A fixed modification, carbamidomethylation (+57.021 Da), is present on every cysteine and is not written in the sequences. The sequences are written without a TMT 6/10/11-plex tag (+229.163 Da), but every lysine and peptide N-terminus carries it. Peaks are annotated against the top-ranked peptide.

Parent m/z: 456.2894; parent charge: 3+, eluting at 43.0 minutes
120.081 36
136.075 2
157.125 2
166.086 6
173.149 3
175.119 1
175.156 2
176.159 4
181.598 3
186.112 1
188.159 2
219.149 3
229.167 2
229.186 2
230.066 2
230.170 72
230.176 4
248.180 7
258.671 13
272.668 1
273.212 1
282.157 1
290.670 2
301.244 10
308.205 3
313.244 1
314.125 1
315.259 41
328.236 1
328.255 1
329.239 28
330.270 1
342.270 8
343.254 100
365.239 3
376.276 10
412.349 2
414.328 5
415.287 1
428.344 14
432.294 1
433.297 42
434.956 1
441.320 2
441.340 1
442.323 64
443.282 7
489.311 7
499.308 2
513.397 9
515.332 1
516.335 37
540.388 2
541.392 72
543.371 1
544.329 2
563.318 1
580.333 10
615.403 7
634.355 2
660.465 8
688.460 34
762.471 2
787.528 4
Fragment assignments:
120.081,imm(F)
230.170,intact tag
258.671,y3-CH4SO^2+
282.157,y3-NH3^2+
290.670,y3^2+
301.244,a1
329.239,b1
376.276,y1
414.328,a2
415.287,y2-H2O
433.297,y2
434.956,p-CH4SO^3+
442.323,b2
513.397,a3
516.335,y3-CH4SO
541.392,b3
580.333,y3
615.403,y4-CH4SO
660.465,a4
688.460,b4
762.471,y5-CH4SO
787.528,b5
Best candidate: VLVFVM[+15.9949]GK, 0.99
Mods: oxidation on M6
Molecular formula: C59[13C]8H113N11[15N]2O14S
Monoisotopic mass: 1365.8460 Da
Mass error: +0.3 ppm
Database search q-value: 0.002
Protein match: Profilin-2 (Pfn2, Q9EPC6)
Location: 109-116
Organism: Rattus norvegicus
Order not fixed by the main ion series: none

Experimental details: This sample is of Rattus norvegicus origin. The sample: material: whole brain. For digestion, trypsin was used. The mass spectrometer used was Orbitrap Fusion, with HCD as the fragmentation method.